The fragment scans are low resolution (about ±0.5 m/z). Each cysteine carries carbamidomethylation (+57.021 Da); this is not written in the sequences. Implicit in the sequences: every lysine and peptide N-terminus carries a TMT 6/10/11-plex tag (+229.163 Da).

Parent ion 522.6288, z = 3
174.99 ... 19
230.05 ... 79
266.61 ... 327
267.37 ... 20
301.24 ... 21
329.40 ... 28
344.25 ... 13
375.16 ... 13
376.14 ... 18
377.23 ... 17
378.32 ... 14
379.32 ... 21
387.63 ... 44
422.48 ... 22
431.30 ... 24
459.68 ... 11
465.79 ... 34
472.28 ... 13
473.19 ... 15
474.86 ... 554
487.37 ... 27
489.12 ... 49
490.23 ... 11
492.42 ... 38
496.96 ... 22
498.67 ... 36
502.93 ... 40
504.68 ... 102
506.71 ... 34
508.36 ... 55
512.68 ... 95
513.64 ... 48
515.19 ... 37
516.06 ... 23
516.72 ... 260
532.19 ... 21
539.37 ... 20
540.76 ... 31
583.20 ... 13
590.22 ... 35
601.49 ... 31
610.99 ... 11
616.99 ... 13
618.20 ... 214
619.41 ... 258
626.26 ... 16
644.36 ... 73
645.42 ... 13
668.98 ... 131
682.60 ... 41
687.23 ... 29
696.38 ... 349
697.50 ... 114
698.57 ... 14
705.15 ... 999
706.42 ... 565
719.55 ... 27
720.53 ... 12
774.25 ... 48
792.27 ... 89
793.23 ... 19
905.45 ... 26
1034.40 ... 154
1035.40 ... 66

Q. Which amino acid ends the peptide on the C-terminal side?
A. R = arginine.

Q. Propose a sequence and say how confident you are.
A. {"VCESSIEKR": "very strong"}

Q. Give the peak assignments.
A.
ion	m/z
y2(2+)	266.61
y5(2+)	431.30
y6(2+)	474.86
b2	489.12
b2+i	490.23
y2-NH3	515.19
parent-H2O(3+)	516.72
y2	532.19
y7(2+)	539.37
a3	590.22
b3	618.20
y8(2+)	619.41
y3-NH3	644.36
y3-NH3+i	645.42
b8(2+)	696.38
b4	705.15
b5	792.27
b5+i	793.23
b6	905.45
b7	1034.40
b7+i	1035.40

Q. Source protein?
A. Pumilio homology domain family member 6 (PUF6, Q04373), residues 286 to 294.

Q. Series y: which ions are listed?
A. y2, y5, y6, y7 and y8.

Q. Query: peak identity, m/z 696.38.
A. mz=696.38; ion=b8(2+); description=the first 8 residues (VCESSIEK), charge 2+

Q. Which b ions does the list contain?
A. b2, b3, b4, b5, b6, b7 and b8.